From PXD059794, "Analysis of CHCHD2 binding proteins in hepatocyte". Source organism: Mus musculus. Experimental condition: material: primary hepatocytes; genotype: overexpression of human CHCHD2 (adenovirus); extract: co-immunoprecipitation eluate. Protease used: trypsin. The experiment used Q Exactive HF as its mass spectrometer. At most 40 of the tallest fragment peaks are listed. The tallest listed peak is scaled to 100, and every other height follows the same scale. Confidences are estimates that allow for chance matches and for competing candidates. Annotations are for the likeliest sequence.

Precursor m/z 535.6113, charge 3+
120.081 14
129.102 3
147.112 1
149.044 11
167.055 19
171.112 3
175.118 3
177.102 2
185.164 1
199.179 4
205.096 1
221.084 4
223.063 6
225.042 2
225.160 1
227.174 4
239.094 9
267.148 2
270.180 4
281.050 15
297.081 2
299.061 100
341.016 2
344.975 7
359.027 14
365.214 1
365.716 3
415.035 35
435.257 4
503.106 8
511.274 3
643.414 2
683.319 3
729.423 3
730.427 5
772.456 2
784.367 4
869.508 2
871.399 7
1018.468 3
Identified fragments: 120.081: imm F | 171.112: b(2) | 175.118: y(1) | 270.180: b(3) | 511.274: y(4) | 683.319: y(6) | 784.367: y(7) | 871.399: y(8) | 1018.468: y(9)
Proposed peptide: LGVLGFFSTGDQHAR (90%)
Modifications: none
Bonds covered: 8 of 14
Precursor neutral mass: 1603.812 Da
Residues the ladder does not order: L1-G2, L4-F6, G10-D11, Q12-A14